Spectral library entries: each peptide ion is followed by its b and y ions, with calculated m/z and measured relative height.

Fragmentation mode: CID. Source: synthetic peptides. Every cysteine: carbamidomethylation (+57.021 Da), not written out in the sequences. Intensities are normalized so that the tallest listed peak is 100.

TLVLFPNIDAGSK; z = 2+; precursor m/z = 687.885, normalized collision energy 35
```text
215.1390 ... 9 (b2)
314.2074 ... 21 (b3)
362.2034 ... 2 (y4)
427.2915 ... 14 (b4)
474.7429 ... 6 (y9(2+))
477.2303 ... 2 (y5)
531.2849 ... 2 (y10(2+))
574.3599 ... 33 (b5)
580.8192 ... 23 (y11(2+))
671.4127 ... 1 (b6)
704.3574 ... 2 (y7)
801.4101 ... 100 (y8)
898.5397 ... 2 (b8)
948.4785 ... 59 (y9)
1013.5666 ... 1 (b9)
1061.5626 ... 36 (y10)
1084.6038 ... 1 (b10)
1160.6310 ... 12 (y11)
```

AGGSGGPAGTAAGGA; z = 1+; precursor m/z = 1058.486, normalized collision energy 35
```text
484.2150 ... 9 (b7)
504.2412 ... 29 (y7)
555.2521 ... 31 (b8)
672.3311 ... 100 (y9)
713.3213 ... 31 (b10)
729.3526 ... 41 (y10)
784.3584 ... 48 (b11)
786.3741 ... 33 (y11)
855.3955 ... 26 (b12)
873.4061 ... 17 (y12)
912.4170 ... 33 (b13)
930.4276 ... 86 (y13)
969.4385 ... 86 (b14)
987.4490 ... 16 (y14)
```

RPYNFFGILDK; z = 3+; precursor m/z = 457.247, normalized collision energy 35
```text
244.6576 ... 2 (y4(2+))
254.1611 ... 10 (b2)
262.1397 ... 4 (y2)
266.1373 ... 2 (b4(2+))
273.1683 ... 5 (y5(2+))
339.6715 ... 27 (b5(2+))
346.7025 ... 20 (y6(2+))
375.2238 ... 22 (y3)
413.2057 ... 82 (b6(2+))
417.2245 ... 2 (b3)
420.2367 ... 8 (y7(2+))
441.7165 ... 11 (b7(2+))
477.2582 ... 1 (y8(2+))
488.3079 ... 6 (y4)
498.2585 ... 26 (b8(2+))
531.2674 ... 23 (b4)
545.3293 ... 100 (y5)
554.8005 ... 8 (b9(2+))
558.7899 ... 10 (y9(2+))
607.3162 ... 3 (y10(2+))
612.3140 ... 3 (b10(2+))
678.3358 ... 46 (b5)
692.3978 ... 43 (y6)
825.4042 ... 2 (b6)
839.4662 ... 3 (y7)
882.4257 ... 3 (b7)
```

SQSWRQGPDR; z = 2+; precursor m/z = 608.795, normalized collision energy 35
```text
175.1190 ... 13 (y1)
216.0979 ... 10 (b2)
286.6430 ... 2 (y5(2+))
303.1299 ... 5 (b3)
364.6935 ... 2 (y6(2+))
387.1987 ... 6 (y3)
444.2201 ... 22 (y4)
457.7332 ... 8 (y7(2+))
489.2092 ... 2 (b4)
501.2492 ... 12 (y8(2+))
521.7387 ... 2 (b9(2+))
565.2785 ... 4 (y9(2+))
572.2787 ... 21 (y5)
645.3104 ... 18 (b5)
728.3798 ... 1 (y6)
773.3689 ... 8 (b6)
830.3904 ... 8 (b7)
927.4431 ... 2 (b8)
1042.4701 ... 100 (b9)
```

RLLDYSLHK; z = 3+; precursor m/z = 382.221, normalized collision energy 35
```text
135.5999 ... 14 (b2(2+))
147.1128 ... 3 (y1)
242.6475 ... 6 (y4(2+))
270.1924 ... 6 (b2)
284.1717 ... 4 (y2)
324.1792 ... 100 (y5(2+))
374.7030 ... 2 (b6(2+))
397.2558 ... 10 (y3)
484.2878 ... 23 (y4)
494.7767 ... 1 (y8(2+))
498.3035 ... 81 (b4)
499.7745 ... 25 (b8(2+))
647.3511 ... 4 (y5)
661.3668 ... 7 (b5)
748.3988 ... 1 (b6)
762.3781 ... 2 (y6)
861.4828 ... 2 (b7)
```

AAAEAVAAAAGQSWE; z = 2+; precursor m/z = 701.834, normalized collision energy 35
```text
334.1397 ... 8 (y2)
343.1612 ... 10 (b4)
414.1983 ... 11 (b5)
421.1718 ... 11 (y3)
513.2667 ... 75 (b6)
549.2303 ... 11 (y4)
584.3038 ... 42 (b7)
606.2518 ... 65 (y5)
655.3409 ... 82 (b8)
677.2889 ... 82 (y6)
726.3781 ... 79 (b9)
748.3260 ... 93 (y7)
797.4152 ... 69 (b10)
819.3632 ... 44 (y8)
854.4366 ... 13 (b11)
890.4003 ... 100 (y9)
982.4952 ... 24 (b12)
989.4687 ... 11 (y10)
1060.5059 ... 13 (y11)
1069.5272 ... 18 (b13)
1189.5483 ... 11 (y12)
1255.6066 ... 25 (b14)
```